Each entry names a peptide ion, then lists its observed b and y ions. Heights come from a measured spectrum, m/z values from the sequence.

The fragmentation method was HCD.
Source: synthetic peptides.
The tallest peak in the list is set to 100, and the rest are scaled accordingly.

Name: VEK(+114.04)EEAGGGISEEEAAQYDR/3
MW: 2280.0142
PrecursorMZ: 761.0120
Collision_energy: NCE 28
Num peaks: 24
175.119 27 y(1)
229.118 18 b(2)
290.146 18 y(2)
429.204 13 b(7)(2+)
453.209 53 y(3)
471.256 10 b(3)
581.268 59 y(4)
586.283 13 b(11)(2+)
600.299 9 b(4)
652.305 93 y(5)
715.326 8 b(13)(2+)
723.342 100 y(6)
779.847 8 b(14)(2+)
800.378 22 b(6)
852.385 78 y(7)
857.400 13 b(7)
914.421 8 b(8)
971.443 54 b(9)
981.427 73 y(8)
1084.527 34 b(10)
1110.470 30 y(9)
1171.559 12 b(11)
1197.502 88 y(10)
1300.602 7 b(12)

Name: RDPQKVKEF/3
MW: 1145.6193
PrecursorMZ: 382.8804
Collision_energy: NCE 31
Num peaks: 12
166.086 18 y(1)
272.135 100 b(2)
362.709 3 b(6)(2+)
369.188 8 b(3)
423.224 14 y(3)
438.253 4 y(7)(2+)
497.247 13 b(4)
522.292 5 y(4)
625.342 8 b(5)
650.387 10 y(5)
724.410 6 b(6)
778.446 2 y(6)

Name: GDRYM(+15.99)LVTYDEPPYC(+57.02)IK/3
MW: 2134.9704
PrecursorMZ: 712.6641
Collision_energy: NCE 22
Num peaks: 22
147.113 8 y(1)
376.673 5 b(6)(2+)
389.202 77 y(6)(2+)
426.208 10 b(7)(2+)
476.731 15 b(8)(2+)
558.263 3 b(9)(2+)
592.768 8 y(9)(2+)
615.777 26 b(10)(2+)
643.292 10 y(10)(2+)
680.298 38 b(11)(2+)
728.824 5 b(12)(2+)
752.340 13 b(6)
777.396 100 y(6)
851.408 33 b(7)
906.439 18 y(7)
952.456 18 b(8)
1021.466 21 y(8)
1115.519 5 b(9)
1184.529 10 y(9)
1230.546 5 b(10)
1285.577 18 y(10)
1359.589 21 b(11)

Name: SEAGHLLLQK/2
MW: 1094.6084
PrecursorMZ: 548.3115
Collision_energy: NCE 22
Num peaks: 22
147.113 24 y(1)
217.082 35 b(2)
275.171 14 y(2)
288.119 13 b(3)
345.140 4 b(4)
376.245 7 y(6)(2+)
388.255 15 y(3)
404.756 15 y(7)(2+)
411.229 3 b(8)(2+)
440.274 100 y(8)(2+)
475.259 4 b(9)(2+)
482.199 15 b(5)
501.340 14 y(4)
504.795 6 y(9)(2+)
595.283 16 b(6)
614.424 16 y(5)
708.367 21 b(7)
751.482 11 y(6)
808.504 21 y(7)
821.452 22 b(8)
879.541 33 y(8)
949.510 33 b(9)

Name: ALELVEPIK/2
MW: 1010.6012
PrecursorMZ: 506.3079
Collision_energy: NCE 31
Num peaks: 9
147.113 100 y(1)
185.128 62 b(2)
260.197 23 y(2)
314.171 28 b(3)
357.250 53 y(3)
486.292 25 y(4)
585.361 35 y(5)
698.445 49 y(6)
827.487 96 y(7)